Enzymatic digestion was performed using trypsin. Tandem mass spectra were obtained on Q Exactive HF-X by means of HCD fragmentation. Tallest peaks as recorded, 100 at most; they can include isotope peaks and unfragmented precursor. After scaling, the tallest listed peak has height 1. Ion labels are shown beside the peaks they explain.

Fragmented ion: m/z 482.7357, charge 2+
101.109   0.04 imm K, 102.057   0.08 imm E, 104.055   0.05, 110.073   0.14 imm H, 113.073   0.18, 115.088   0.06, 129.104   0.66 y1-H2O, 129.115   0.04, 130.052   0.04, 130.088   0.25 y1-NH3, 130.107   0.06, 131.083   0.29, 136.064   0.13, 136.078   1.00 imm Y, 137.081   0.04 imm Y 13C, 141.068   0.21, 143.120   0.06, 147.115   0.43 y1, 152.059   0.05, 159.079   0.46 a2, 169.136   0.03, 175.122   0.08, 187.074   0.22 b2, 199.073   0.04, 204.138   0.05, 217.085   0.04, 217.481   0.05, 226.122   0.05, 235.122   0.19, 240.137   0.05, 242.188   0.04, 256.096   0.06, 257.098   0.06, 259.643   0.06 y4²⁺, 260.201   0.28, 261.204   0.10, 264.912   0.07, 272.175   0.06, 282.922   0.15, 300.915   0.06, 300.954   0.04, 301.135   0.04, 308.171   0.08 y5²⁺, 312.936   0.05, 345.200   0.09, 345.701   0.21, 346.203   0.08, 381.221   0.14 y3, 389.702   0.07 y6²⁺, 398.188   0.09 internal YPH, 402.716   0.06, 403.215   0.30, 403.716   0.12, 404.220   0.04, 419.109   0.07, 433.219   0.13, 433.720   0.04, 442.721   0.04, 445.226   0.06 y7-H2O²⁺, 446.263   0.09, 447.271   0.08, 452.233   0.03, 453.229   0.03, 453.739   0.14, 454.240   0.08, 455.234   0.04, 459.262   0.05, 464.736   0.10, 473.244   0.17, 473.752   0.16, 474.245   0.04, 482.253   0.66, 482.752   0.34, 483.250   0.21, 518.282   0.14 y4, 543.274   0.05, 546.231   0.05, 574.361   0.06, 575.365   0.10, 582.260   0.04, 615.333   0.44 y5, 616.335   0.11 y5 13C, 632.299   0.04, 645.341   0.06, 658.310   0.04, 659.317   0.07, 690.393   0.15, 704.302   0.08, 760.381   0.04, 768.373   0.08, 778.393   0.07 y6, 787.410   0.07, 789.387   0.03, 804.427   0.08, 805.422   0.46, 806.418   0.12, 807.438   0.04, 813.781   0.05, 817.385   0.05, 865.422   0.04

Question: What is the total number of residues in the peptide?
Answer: It has 8 residues.

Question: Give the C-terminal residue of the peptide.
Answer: Lysine, K.

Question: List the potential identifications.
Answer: GEYPHYAK (firm)

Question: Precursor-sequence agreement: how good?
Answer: Error in ppm: +12.2 (calculated m/z 482.7298).

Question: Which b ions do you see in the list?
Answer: b2.